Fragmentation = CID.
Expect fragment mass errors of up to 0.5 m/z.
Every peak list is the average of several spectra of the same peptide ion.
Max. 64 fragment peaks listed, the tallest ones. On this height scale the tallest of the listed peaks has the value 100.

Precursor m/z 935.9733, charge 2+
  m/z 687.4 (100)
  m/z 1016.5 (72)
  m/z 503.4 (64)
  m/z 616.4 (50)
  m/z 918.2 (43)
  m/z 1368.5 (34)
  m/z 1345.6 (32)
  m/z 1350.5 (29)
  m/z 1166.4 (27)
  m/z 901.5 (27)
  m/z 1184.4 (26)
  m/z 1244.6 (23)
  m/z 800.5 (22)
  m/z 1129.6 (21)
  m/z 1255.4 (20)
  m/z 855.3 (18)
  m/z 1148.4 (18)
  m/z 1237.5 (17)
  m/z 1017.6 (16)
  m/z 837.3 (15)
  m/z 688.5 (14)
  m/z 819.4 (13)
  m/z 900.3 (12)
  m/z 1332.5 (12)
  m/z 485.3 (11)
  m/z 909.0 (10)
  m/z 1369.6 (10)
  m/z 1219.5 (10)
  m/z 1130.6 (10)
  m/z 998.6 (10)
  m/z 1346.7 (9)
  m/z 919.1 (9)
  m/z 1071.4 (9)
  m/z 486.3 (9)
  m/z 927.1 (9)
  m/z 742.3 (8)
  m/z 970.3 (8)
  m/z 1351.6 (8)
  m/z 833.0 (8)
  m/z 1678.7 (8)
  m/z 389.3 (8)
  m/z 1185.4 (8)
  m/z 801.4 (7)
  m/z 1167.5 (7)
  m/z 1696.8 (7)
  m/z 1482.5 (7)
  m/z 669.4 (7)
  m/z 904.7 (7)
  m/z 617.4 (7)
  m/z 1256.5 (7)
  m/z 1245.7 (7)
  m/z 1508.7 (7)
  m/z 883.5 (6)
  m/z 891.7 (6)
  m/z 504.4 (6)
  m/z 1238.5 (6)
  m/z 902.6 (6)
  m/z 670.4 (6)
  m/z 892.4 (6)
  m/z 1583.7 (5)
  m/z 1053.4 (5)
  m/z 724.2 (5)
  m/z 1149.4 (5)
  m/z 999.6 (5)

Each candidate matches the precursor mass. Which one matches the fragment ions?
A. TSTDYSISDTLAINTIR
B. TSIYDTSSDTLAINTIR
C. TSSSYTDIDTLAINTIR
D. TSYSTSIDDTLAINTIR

Choice C (TSSSYTDIDTLAINTIR). Matched b and y ions stand at 16 for A, 16 for B, 21 for C and 17 for D.

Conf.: 0.99
Peak identities:
389.3: y3
485.3: y4-H2O
503.4: y4
504.4: y4 iso1
616.4: y5
617.4: y5 iso1
669.4: y6-H2O
687.4: y6
688.5: y6 iso1
724.2: b7-H2O
742.3: b7
800.5: y7
801.4: y7 iso1
833.0: y15-H2O++
837.3: b8-H2O
855.3: b8
883.5: y8-H2O
901.5: y8
902.6: y8 iso1
927.1: precursor-H2O++
970.3: b9
998.6: y9-H2O
1016.5: y9
1017.6: y9 iso1
1053.4: b10-H2O
1071.4: b10
1129.6: y10
1130.6: y10 iso1
1166.4: b11-H2O
1167.5: b11-H2O iso1
1184.4: b11
1185.4: b11 iso1
1237.5: b12-H2O
1238.5: b12-H2O iso1
1244.6: y11
1245.7: y11 iso1
1255.4: b12
1256.5: b12 iso1
1345.6: y12
1346.7: y12 iso1
1350.5: b13-H2O
1351.6: b13-H2O iso1
1368.5: b13
1369.6: b13 iso1
1482.5: b14
1508.7: y13
1583.7: b15
1678.7: b16-H2O
1696.8: b16